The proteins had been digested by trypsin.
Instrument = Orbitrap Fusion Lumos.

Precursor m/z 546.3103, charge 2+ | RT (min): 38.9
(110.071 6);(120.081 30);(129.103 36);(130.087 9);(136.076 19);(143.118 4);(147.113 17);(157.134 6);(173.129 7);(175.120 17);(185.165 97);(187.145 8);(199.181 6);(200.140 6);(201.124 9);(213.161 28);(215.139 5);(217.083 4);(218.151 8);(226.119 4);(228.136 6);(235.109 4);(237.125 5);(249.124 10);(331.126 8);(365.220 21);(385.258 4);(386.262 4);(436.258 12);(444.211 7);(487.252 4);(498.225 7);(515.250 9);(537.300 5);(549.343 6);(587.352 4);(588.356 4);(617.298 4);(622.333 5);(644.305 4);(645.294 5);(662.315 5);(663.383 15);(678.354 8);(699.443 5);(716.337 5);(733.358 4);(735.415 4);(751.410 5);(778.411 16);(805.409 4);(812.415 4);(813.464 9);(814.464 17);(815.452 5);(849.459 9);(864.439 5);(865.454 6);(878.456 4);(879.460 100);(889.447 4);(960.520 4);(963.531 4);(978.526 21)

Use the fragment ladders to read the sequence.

The precursor m/z of 546.3103 at charge 2+ translates to a neutral mass of 1090.606 Da.

From the C-terminus, the y series, with water plus one proton (19.018) as its origin:
y1 147.113: +128.095 = K
y2 218.151: +71.038 = A
y3 365.220: +147.069 = F
y4 436.258: +71.038 = A
y5 549.343: +113.085 = L/I
y6 663.383: +114.040 = N
y7 778.411: +115.028 = D
y8 879.460: +101.049 = T
y9 978.526: +99.066 = V
What remains between the final y ion and the whole peptide (MH+)? 113.09 = L/I

The matching sequence is IVTDNLAFAK, which has a calculated mass of 1090.602 Da. Caveat: nothing in these steps tells L from I.

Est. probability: 0.99
What each peak is:
mz,ion
120.081,F immonium
129.103,y1-H2O
130.087,y1-NH3
147.113,y1
185.165,a2
200.140,y2-H2O
201.124,y2-NH3
213.161,b2
217.083,int TD
218.151,y2
228.136,int NL
331.126,int TDN
365.220,y3
436.258,y4
444.211,int TDNL
537.300,prec-H2O 2+
549.343,y5
663.383,y6
778.411,y7
879.460,y8
960.520,y9-H2O
978.526,y9